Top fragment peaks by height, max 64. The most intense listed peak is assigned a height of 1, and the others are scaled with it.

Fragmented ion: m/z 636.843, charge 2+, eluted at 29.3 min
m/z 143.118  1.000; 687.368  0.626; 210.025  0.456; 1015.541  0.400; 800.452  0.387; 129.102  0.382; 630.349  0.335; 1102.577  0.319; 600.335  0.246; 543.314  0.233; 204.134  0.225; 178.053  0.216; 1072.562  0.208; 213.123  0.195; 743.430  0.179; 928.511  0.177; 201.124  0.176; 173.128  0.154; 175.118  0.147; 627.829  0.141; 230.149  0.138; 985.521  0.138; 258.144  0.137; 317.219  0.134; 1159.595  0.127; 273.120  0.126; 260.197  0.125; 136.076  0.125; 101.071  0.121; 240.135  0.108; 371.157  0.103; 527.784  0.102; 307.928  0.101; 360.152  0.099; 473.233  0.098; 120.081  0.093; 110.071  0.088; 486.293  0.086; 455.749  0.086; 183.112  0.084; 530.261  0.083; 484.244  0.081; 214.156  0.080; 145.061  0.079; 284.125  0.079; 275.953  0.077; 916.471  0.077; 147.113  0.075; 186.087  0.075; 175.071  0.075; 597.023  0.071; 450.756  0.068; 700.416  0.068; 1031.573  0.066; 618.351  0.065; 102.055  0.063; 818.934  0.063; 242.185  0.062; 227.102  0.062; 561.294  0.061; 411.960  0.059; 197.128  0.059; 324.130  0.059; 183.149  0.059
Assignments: y1 = 147.11 | y2 = 260.20 | y4 = 543.31 | y5 = 600.34 | y6 = 687.37 | y7 = 800.45 | y8 = 928.51 | y10 = 1072.56 | y11 = 1159.60 | b2 = 201.12 | b5 = 473.23 | y1-H2O = 129.10 | y2-H2O = 242.19 | y8-H2O 2+ = 455.75 | y10-H2O 2+ = 527.78 | b2-H2O = 183.11 | a2 = 173.13 | int(ISG-H2O) = 240.14 | int(ISG) = 258.14 | int(SGQ) = 273.12 | int(SSGQ) = 360.15 | imm(Q) = 101.07
Top candidate: LSSGQISGPE(+57.02)IK, probability 65%
Measured neutral mass: 1271.671 Da

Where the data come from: Species: Mus musculus. Experimental condition: material: keratinocytes; genotype: Cre-inducible TurboID-MAP3K1 transgenic. Proteins were digested with trypsin. Setup: Orbitrap Eclipse, HCD.